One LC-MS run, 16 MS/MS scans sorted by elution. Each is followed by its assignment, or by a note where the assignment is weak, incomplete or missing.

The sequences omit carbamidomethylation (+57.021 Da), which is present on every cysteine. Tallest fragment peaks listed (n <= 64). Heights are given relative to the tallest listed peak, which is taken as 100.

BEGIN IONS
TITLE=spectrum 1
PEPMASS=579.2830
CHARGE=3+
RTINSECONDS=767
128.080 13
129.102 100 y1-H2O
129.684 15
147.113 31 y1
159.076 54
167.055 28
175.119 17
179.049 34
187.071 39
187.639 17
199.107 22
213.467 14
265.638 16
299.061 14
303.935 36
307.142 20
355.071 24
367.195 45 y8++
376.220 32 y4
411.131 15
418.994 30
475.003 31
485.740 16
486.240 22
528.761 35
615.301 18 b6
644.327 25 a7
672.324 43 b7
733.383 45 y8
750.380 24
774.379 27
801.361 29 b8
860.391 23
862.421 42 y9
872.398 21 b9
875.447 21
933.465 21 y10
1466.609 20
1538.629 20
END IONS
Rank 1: RSAGGWGEAEGGKDGTAK as its M+2 isotope (confidence 90%)
From protein: Ryanodine receptor 1 (Ryr1, E9PZQ0)
Position in protein: 1338-1355
Measured neutral mass: 1734.827 Da (M+2 peak)

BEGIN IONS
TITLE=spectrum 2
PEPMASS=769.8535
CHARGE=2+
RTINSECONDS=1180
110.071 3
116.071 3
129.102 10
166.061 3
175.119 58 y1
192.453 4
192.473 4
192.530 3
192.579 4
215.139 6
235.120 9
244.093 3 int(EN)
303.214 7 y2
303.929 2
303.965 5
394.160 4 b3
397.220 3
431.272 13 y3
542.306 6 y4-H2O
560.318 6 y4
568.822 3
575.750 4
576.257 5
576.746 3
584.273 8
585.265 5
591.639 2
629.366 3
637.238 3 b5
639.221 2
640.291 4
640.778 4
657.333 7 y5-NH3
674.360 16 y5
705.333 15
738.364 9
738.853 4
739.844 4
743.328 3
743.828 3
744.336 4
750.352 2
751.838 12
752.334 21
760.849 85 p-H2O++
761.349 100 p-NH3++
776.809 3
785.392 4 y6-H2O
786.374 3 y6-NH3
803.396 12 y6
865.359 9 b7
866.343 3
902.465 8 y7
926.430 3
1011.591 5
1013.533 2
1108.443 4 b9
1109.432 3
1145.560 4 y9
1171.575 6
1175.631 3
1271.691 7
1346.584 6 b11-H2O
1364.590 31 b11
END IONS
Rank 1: ELENEVENEQKR plus a sodium ion in place of a proton (+21.982 Da), site not determined (confidence 90%)
Measured neutral mass: 1537.692 Da

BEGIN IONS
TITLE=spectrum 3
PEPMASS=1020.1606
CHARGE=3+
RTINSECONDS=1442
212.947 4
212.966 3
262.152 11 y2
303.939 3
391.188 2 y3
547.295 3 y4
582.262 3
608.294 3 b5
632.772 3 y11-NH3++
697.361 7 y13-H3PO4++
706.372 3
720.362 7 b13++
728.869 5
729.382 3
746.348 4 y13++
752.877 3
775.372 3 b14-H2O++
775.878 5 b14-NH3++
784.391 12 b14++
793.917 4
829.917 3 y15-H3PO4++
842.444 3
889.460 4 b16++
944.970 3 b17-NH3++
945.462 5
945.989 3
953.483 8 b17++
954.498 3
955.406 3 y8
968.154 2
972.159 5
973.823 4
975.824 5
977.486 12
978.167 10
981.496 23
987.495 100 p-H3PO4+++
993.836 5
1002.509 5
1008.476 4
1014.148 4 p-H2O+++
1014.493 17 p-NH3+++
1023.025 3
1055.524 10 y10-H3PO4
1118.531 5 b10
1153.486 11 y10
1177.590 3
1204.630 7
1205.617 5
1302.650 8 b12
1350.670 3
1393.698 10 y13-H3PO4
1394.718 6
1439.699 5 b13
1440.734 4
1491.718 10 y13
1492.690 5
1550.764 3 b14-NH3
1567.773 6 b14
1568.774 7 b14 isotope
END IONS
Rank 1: QGHREPVQGEIAHQPLQPTGPSS(ph)RESR (confidence 45%); or QGHREPVQGEIAHQPLQPTGPS(ph)SRESR (confidence 40%)
Measured neutral mass: 3057.460 Da

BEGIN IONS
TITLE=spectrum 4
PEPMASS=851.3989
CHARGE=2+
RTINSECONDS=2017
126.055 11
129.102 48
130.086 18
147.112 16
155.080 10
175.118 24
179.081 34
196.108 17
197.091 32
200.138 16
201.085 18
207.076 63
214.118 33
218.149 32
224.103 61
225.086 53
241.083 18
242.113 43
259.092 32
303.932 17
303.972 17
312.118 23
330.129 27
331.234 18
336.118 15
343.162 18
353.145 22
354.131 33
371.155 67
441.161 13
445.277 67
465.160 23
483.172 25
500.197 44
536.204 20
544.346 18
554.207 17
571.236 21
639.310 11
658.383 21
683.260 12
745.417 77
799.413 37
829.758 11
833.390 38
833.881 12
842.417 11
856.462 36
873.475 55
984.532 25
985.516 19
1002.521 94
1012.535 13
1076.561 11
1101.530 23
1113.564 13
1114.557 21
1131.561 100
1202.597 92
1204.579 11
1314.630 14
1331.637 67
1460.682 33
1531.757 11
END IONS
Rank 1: unidentified
Measured neutral mass: 1700.783 Da

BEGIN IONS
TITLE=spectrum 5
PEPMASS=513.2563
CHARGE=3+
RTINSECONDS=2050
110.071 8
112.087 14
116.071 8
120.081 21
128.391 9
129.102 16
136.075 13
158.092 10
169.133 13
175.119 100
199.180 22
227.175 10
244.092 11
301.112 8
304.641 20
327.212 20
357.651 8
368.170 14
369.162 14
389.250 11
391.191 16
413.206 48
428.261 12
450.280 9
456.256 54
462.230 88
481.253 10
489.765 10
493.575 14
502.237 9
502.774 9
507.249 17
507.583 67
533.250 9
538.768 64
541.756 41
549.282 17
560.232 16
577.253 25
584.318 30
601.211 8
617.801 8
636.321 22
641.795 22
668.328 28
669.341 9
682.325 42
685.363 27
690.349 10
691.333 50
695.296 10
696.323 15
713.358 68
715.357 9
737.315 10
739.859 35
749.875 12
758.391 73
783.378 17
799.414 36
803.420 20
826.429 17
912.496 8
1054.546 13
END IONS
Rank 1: no reliable match
Measured neutral mass: 1536.747 Da

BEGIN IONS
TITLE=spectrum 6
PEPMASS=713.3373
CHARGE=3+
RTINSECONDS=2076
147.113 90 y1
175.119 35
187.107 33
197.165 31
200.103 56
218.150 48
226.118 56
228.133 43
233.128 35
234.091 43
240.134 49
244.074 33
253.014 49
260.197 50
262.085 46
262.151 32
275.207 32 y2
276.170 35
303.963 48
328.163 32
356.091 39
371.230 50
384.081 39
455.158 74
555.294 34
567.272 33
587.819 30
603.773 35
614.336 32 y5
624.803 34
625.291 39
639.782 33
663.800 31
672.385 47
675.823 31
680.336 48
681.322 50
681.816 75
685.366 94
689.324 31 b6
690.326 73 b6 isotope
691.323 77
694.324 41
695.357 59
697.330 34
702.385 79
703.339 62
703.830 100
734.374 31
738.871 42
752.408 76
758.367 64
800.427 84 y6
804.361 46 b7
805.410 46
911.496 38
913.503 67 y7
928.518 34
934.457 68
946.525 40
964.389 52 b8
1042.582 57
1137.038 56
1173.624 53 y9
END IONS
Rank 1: YGNKPEDCPYLWAHMKK as its M+1 isotope (confidence 99%)
From protein: Glycogen debranching enzyme (Agl, F8VPN4)
Position in protein: 495-511
Measured neutral mass: 2136.990 Da (M+1 peak)

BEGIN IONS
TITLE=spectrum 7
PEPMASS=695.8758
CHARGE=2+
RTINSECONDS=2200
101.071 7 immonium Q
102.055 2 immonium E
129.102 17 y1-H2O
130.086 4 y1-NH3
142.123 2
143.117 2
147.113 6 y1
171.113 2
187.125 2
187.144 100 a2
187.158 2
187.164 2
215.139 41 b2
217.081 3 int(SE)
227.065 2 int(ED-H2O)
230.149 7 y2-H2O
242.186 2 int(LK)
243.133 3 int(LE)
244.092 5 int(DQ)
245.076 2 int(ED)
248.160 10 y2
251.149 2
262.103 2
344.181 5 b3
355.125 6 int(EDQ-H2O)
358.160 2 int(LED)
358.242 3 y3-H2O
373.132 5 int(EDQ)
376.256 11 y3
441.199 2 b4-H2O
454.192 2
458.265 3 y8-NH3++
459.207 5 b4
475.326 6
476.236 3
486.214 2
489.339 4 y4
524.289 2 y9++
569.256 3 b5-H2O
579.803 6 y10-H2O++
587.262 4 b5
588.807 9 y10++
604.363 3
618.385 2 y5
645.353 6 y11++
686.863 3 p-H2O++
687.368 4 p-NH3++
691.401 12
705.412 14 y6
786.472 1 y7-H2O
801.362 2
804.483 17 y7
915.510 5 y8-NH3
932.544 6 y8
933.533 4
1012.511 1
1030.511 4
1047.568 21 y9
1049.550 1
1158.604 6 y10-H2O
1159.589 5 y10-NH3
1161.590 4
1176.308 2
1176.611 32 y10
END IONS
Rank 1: TLEDQVSELKTK (confidence 50%); or TLEDQLSEVKTK (confidence 35%)
Measured neutral mass: 1389.737 Da

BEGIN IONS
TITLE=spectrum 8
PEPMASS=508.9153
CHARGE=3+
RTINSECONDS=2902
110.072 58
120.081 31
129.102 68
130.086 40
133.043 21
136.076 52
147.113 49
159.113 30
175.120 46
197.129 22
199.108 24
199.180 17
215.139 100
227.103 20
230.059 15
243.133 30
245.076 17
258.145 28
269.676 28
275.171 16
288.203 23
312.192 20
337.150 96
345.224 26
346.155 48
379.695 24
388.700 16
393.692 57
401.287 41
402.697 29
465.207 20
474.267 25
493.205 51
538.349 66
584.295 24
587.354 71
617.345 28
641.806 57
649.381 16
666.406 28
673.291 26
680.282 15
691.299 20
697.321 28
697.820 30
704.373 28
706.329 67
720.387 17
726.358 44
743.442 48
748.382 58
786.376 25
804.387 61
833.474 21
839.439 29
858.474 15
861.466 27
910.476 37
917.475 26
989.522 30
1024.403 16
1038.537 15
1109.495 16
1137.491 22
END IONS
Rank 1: no peptide assigned
Measured neutral mass: 1523.724 Da

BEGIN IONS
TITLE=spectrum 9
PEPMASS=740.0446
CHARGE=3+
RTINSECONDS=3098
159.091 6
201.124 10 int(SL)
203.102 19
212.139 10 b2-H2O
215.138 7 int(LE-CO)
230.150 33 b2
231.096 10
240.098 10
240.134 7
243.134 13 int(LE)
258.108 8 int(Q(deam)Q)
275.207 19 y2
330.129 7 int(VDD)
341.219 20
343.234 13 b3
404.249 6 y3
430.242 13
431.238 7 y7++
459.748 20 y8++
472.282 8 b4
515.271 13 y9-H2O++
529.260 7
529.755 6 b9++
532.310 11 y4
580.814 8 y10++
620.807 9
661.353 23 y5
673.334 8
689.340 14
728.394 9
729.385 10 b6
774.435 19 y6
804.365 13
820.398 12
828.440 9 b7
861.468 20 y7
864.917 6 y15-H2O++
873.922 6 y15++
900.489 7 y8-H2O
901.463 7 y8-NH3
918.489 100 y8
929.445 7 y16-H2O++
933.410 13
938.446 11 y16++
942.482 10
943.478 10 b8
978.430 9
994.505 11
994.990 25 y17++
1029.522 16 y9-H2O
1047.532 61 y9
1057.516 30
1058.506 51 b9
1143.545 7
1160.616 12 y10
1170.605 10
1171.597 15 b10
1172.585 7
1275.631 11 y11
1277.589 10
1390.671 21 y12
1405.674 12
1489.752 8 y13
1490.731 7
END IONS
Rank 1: TKLEQ(deam)QVDDLEGSLEQEKK (confidence 45%); or TKLEQQ(deam)VDDLEGSLEQEKK (confidence 45%)
Measured neutral mass: 2217.112 Da

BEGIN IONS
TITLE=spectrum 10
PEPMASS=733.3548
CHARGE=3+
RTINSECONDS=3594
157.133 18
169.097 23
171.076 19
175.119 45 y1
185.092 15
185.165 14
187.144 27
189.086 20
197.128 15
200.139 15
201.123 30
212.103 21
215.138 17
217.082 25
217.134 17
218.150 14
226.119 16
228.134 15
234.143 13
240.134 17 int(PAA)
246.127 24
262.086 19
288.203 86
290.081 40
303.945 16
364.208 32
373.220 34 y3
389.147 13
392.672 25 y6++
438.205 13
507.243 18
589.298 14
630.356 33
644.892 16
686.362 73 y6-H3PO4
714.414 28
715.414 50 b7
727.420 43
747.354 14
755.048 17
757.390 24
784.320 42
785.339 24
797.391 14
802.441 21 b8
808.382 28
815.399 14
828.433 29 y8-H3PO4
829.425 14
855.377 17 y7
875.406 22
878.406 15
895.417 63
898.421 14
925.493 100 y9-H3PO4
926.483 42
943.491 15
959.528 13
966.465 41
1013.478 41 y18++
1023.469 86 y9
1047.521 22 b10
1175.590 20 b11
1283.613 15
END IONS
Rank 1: TAKPFLGSMNQPAAPFS(ph)PTR (confidence 95%)
From protein: Synaptopodin-2 (Synpo2, Q91YE8)
Position in protein: 580-599
Measured neutral mass: 2197.043 Da

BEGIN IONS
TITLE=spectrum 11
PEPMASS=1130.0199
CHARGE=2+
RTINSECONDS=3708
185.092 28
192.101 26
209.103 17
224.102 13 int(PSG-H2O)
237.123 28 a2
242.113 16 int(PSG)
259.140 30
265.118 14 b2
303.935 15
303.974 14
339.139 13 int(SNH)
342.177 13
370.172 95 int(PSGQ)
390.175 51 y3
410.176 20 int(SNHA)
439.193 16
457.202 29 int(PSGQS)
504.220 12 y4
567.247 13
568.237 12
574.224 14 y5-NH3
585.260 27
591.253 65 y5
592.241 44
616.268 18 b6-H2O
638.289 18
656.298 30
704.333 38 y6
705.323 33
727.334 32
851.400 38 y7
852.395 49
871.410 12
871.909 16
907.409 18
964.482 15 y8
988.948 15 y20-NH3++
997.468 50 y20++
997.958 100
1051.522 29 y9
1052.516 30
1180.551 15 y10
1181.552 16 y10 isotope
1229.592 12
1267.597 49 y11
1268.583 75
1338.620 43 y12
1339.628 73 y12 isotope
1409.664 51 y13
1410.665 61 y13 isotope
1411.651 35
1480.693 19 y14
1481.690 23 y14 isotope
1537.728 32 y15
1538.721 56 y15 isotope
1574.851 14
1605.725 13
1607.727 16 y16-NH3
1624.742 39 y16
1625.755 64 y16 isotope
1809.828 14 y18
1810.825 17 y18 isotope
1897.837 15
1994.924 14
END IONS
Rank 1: YTPSGQSGAAASESLFISNHAY as its M+1 isotope (confidence 90%)
From protein: Fructose-bisphosphate aldolase A (Aldoa, P05064)
Position in protein: 343-364
Measured neutral mass: 2258.025 Da (M+1 peak)

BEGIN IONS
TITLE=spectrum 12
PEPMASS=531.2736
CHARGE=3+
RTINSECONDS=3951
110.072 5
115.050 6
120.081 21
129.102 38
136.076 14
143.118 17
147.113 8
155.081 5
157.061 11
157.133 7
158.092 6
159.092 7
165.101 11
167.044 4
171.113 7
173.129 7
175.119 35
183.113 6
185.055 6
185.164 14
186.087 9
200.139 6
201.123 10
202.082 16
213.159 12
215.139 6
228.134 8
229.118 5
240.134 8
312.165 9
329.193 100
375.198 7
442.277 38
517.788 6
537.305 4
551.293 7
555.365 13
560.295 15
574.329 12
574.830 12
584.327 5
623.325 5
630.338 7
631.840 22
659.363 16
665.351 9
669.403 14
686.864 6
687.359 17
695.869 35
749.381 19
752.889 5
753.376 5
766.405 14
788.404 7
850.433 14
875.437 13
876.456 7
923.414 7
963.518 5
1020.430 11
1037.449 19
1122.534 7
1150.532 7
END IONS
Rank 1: unidentified
Measured neutral mass: 1590.799 Da

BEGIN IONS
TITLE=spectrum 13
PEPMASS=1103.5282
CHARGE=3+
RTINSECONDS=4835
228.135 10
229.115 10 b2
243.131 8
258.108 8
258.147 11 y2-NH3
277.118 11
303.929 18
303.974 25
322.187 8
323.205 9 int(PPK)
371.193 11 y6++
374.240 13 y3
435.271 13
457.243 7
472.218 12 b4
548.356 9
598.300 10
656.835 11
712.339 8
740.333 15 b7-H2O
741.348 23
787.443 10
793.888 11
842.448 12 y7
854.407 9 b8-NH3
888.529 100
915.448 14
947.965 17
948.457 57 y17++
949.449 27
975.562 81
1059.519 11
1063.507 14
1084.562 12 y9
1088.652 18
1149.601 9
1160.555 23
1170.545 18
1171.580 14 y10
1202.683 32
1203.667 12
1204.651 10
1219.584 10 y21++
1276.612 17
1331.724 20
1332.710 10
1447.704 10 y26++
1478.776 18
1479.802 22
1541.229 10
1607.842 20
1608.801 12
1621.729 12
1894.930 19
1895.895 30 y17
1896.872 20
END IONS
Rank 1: EVWGTNALVEWQPPKDDGN(deam)SEITGYFVQK (confidence 70%); or EVWGTNALVEWQ(deam)PPKDDGNSEITGYFVQK (confidence 15%)
From protein: Myosin-binding protein C, fast-type (Mybpc2, Q5XKE0)
Position in protein: 938-966
Measured neutral mass: 3307.563 Da

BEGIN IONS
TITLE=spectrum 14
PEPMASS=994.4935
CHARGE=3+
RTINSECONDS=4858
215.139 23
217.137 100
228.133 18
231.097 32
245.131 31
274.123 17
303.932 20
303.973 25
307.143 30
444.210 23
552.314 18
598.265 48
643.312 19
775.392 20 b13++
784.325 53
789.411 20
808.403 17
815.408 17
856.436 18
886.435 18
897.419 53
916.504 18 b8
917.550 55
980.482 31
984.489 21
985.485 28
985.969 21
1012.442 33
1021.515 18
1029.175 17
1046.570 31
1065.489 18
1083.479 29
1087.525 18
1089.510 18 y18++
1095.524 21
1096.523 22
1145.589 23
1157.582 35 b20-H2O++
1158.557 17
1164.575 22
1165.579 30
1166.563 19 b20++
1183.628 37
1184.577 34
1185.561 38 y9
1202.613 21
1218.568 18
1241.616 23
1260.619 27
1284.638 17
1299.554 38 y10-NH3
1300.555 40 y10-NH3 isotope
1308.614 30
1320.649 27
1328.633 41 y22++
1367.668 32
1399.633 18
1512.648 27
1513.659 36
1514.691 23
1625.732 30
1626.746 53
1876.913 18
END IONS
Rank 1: LPLM(ox)IFANWRGFSGGMKDMYEQMLK as its M+2 isotope (confidence 35%)
Measured neutral mass: 2980.459 Da (M+2 peak)

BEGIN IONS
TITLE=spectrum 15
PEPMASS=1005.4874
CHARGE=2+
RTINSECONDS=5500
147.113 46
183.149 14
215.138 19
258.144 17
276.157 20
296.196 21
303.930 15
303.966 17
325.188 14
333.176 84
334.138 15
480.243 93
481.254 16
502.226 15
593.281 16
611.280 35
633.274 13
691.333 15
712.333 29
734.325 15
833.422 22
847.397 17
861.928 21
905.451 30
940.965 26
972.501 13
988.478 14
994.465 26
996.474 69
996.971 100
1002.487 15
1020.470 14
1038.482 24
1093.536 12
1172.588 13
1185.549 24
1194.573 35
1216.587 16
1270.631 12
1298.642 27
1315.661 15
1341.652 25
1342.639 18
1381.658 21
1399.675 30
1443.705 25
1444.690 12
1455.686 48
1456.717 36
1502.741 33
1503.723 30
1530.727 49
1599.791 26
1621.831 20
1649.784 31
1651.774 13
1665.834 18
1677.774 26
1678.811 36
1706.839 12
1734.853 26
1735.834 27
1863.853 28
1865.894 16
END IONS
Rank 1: unknown
Measured neutral mass: 2008.960 Da

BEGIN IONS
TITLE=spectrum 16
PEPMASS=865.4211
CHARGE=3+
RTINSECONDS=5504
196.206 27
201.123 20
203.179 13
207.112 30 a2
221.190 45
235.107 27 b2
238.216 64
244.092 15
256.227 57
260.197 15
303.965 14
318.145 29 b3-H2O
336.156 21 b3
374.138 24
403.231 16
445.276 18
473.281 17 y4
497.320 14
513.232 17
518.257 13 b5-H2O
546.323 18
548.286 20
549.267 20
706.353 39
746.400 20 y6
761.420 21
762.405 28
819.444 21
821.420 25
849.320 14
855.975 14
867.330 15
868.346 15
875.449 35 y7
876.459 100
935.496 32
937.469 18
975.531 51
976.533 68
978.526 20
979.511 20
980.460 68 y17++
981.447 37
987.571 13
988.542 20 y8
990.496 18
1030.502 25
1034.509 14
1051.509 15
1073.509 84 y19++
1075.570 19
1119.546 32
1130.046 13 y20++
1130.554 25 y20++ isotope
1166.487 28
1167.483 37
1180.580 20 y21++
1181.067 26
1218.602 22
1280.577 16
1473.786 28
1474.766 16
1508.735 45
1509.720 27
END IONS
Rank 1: AYTISVSSVEDTMSLLECLGQIR with a sodium ion in place of a proton (+21.982 Da) (unlocalised) (confidence 40%)
Measured neutral mass: 2593.241 Da

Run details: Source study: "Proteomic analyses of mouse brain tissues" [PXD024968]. Source organism: Mus musculus. Digest: trypsin. Run on Q Exactive HF, fragmented with HCD.